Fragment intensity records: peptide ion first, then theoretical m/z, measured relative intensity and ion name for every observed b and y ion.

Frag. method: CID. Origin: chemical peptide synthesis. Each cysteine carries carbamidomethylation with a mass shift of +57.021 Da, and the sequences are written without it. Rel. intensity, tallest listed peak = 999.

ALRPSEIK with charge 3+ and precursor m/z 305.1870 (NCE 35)
147.113 : 10 <y1>
171.118 : 20 <b3^2>
185.128 : 90 <b2>
260.197 : 110 <y2>
263.161 : 20 <b5^2>
287.166 : 40 <y5^2>
327.682 : 40 <b6^2>
341.230 : 40 <b3>
365.216 : 999 <y6^2>
421.758 : 440 <y7^2>

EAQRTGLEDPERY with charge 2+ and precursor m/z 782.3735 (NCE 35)
338.182 : 60 <y2>
564.278 : 889 <y4>
679.305 : 30 <y5>
691.837 : 40 <b12^2>
756.400 : 10 <b7>
885.442 : 60 <b8>
978.453 : 20 <y8>
1000.469 : 999 <b9>
1079.500 : 20 <y9>
1226.565 : 20 <b11>

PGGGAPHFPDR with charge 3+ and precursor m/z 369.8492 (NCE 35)
155.081 : 60 <b2>
175.119 : 210 <y1>
212.103 : 10 <b3>
267.637 : 40 <y4^2>
269.124 : 10 <b4>
287.640 : 999 <b7^2>
290.146 : 20 <y2>
336.167 : 30 <y5^2>
340.162 : 100 <b5>
361.174 : 509 <b8^2>
384.693 : 110 <y6^2>
387.199 : 719 <y3>
409.701 : 30 <b9^2>
420.212 : 30 <y7^2>
437.214 : 260 <b6>
448.722 : 40 <y8^2>
467.214 : 270 <b10^2>
477.233 : 230 <y9^2>
505.744 : 679 <y10^2>
534.267 : 470 <y4>
574.273 : 150 <b7>
671.326 : 30 <y5>
768.379 : 40 <y6>

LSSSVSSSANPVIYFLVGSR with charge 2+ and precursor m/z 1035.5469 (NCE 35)
319.172 : 100 <y3>
418.241 : 90 <y4>
474.256 : 40 <b5>
531.325 : 140 <y5>
561.288 : 20 <b6>
648.320 : 20 <b7>
678.393 : 260 <y6>
711.891 : 10 <y13^2>
735.352 : 30 <b8>
798.923 : 20 <y15^2>
806.389 : 40 <b9>
841.457 : 669 <y7>
848.457 : 30 <y16^2>
891.973 : 20 <y17^2>
920.432 : 230 <b10>
935.489 : 50 <y18^2>
954.541 : 220 <y8>
979.005 : 10 <y19^2>
1017.485 : 250 <b11>
1053.609 : 40 <y9>
1116.553 : 50 <b12>
1150.662 : 999 <y10>
1229.637 : 130 <b13>
1264.705 : 579 <y11>
1335.742 : 280 <y12>
1392.701 : 70 <b14>
1422.774 : 190 <y13>
1509.806 : 180 <y14>
1539.769 : 40 <b15>
1596.838 : 380 <y15>
1652.853 : 20 <b16>
1695.906 : 20 <y16>
1751.921 : 70 <b17>

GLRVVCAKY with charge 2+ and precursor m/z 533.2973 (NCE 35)
182.081 : 30 <y1>
310.176 : 90 <y2>
327.214 : 50 <b3>
343.194 : 40 <b6^2>
378.713 : 10 <b7^2>
381.213 : 30 <y3>
426.282 : 30 <b4>
442.760 : 90 <b8^2>
504.787 : 130 <y8^2>
525.351 : 310 <b5>
541.244 : 20 <y4>
685.381 : 220 <b6>
739.381 : 30 <y6>
756.419 : 999 <b7>
884.513 : 110 <b8>

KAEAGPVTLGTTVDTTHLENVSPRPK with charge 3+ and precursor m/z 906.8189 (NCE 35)
292.679 : 10 <y5^2>
327.184 : 10 <b7^2>
329.182 : 60 <b3>
342.214 : 10 <y6^2>
399.235 : 20 <y7^2>
400.267 : 120 <y3>
434.250 : 10 <b9^2>
457.241 : 150 <b5>
462.761 : 10 <b10^2>
497.319 : 260 <y4>
513.285 : 20 <b11^2>
520.298 : 20 <y9^2>
554.293 : 40 <b6>
563.809 : 10 <b12^2>
584.352 : 559 <y5>
588.828 : 130 <y10^2>
613.343 : 20 <b13^2>
639.352 : 70 <y11^2>
653.362 : 140 <b7>
670.856 : 40 <b14^2>
683.420 : 200 <y6>
689.875 : 380 <y12^2>
721.380 : 30 <b15^2>
747.389 : 60 <y13^2>
754.409 : 110 <b8>
771.904 : 50 <b16^2>
796.923 : 90 <y14^2>
797.463 : 420 <y7>
840.434 : 250 <b17^2>
847.447 : 70 <y15^2>
867.493 : 240 <b9>
896.976 : 290 <b18^2>
897.971 : 290 <y16^2>
924.515 : 60 <b10>
926.505 : 999 <y8>
961.497 : 280 <b19^2>
983.024 : 270 <y18^2>
1018.518 : 160 <b20^2>
1025.563 : 130 <b11>
1033.547 : 410 <y19^2>
1039.589 : 539 <y9>
1068.053 : 450 <b21^2>
1083.082 : 40 <y20^2>
1111.569 : 200 <b22^2>
1126.610 : 50 <b12>
1131.608 : 999 <y21^2>
1160.095 : 999 <b23^2>
1176.648 : 250 <y10>
1195.637 : 629 <y23^2>
1225.679 : 70 <b13>
1238.146 : 110 <b24^2>
1260.159 : 420 <y24^2>
1277.696 : 100 <y11>
1286.672 : 30 <b25^2>
1295.677 : 589 <y25^2>
1340.706 : 240 <b14>
1378.744 : 130 <y12>
1441.753 : 30 <b15>
1493.771 : 110 <y13>
1542.801 : 120 <b16>
1592.839 : 30 <y14>
1679.860 : 20 <b17>
1693.887 : 20 <y15>
1794.934 : 20 <y16>
1851.956 : 20 <y17>

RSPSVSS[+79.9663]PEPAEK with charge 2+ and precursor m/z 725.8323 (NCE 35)
244.140 : 70 <b2>
276.155 : 70 <y2>
341.193 : 30 <b3>
347.193 : 40 <y3>
419.173 : 30 <y7^2>
428.225 : 40 <b4>
444.245 : 989 <y4>
462.689 : 10 <y8^2>
504.213 : 20 <b9^2>
527.294 : 200 <b5>
552.740 : 10 <b10^2>
555.739 : 40 <y10^2>
573.288 : 30 <y5>
588.258 : 20 <b11^2>
604.266 : 50 <y11^2>
614.326 : 100 <b6>
647.782 : 60 <y12^2>
652.780 : 110 <b12^2>
670.341 : 999 <y6>
781.324 : 30 <b7>
837.339 : 50 <y7>
878.377 : 20 <b8>
924.371 : 60 <y8>
1007.419 : 519 <b9>
1023.439 : 10 <y9>
1110.471 : 30 <y10>
1175.509 : 60 <b11>
1207.524 : 130 <y11>
1294.556 : 20 <y12>
1304.552 : 150 <b12>

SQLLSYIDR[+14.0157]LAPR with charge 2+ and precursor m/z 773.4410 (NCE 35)
329.182 : 20 <b3>
456.293 : 10 <y4>
609.354 : 20 <y10^2>
626.410 : 100 <y5>
637.859 : 200 <b11^2>
665.896 : 20 <y11^2>
692.361 : 10 <b6>
729.925 : 10 <y12^2>
741.437 : 999 <y6>
1274.710 : 20 <b11>
1371.763 : 10 <b12>

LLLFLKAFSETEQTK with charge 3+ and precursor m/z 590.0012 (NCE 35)
227.175 : 140 <b2>
340.259 : 40 <b3>
411.696 : 20 <y7^2>
485.230 : 10 <y8^2>
487.328 : 30 <b4>
505.262 : 30 <y4>
517.326 : 10 <b9^2>
600.412 : 20 <b5>
606.309 : 40 <y5>
632.371 : 30 <b11^2>
641.338 : 120 <y11^2>
714.872 : 370 <y12^2>
728.507 : 10 <b6>
735.352 : 20 <y6>
771.414 : 999 <y13^2>
799.544 : 10 <b7>
811.445 : 10 <b14^2>
822.384 : 30 <y7>
827.956 : 20 <y14^2>
1040.490 : 10 <y9>

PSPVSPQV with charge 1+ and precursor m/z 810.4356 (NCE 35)
246.145 : 20 <y2>
343.198 : 470 <y3>
381.213 : 50 <b4>
430.230 : 260 <y4>
468.245 : 280 <b5>
565.298 : 20 <b6>
626.351 : 999 <y6>
693.357 : 140 <b7>
713.383 : 40 <y7>

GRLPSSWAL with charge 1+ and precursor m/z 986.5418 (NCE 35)
327.214 : 238 <b3>
511.299 : 333 <b5>
563.282 : 95 <y5>
598.331 : 190 <b6>
660.335 : 856 <y6>
773.419 : 523 <y7>
784.410 : 428 <b7>
855.447 : 999 <b8>
929.520 : 95 <y8>

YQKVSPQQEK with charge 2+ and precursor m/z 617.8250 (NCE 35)
276.155 : 49 <y2>
292.129 : 366 <b2>
404.214 : 24 <y3>
420.224 : 49 <b3>
472.264 : 195 <y8^2>
480.251 : 73 <b8^2>
519.293 : 560 <b4>
532.273 : 49 <y4>
536.293 : 122 <y9^2>
544.772 : 24 <b9^2>
606.325 : 463 <b5>
629.325 : 390 <y5>
716.357 : 999 <y6>
815.426 : 731 <y7>
831.436 : 49 <b7>
943.521 : 560 <y8>
959.495 : 146 <b8>
1088.537 : 73 <b9>

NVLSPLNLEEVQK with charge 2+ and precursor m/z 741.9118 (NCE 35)
214.119 : 40 <b2>
275.171 : 20 <y2>
327.203 : 220 <b3>
374.240 : 40 <y3>
414.235 : 250 <b4>
503.282 : 80 <y4>
535.298 : 280 <y9^2>
578.814 : 60 <y10^2>
624.372 : 30 <b6>
632.325 : 90 <y5>
635.356 : 330 <y11^2>
684.890 : 20 <y12^2>
745.409 : 10 <y6>
851.499 : 40 <b8>
859.452 : 90 <y7>
972.536 : 30 <y8>
980.541 : 50 <b9>
1069.589 : 999 <y9>
1109.584 : 40 <b10>
1156.621 : 739 <y10>
1208.652 : 40 <b11>
1269.705 : 430 <y11>
1336.711 : 50 <b12>

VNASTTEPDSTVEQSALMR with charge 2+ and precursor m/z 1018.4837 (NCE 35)
419.243 : 20 <y3>
490.281 : 20 <y4>
577.313 : 40 <y5>
667.324 : 90 <y12^2>
703.326 : 90 <b7>
705.371 : 30 <y6>
832.893 : 10 <y15^2>
834.414 : 90 <y7>
876.409 : 30 <y16^2>
911.928 : 30 <y17^2>
915.405 : 10 <b9>
933.482 : 40 <y8>
1002.437 : 10 <b10>
1034.530 : 20 <y9>
1121.562 : 50 <y10>
1202.554 : 20 <b12>
1236.589 : 10 <y11>
1331.596 : 20 <b13>
1333.642 : 999 <y12>
1459.655 : 20 <b14>
1462.684 : 120 <y13>
1563.732 : 80 <y14>
1617.724 : 10 <b16>
1664.780 : 30 <y15>
1730.808 : 10 <b17>
1861.848 : 20 <b18>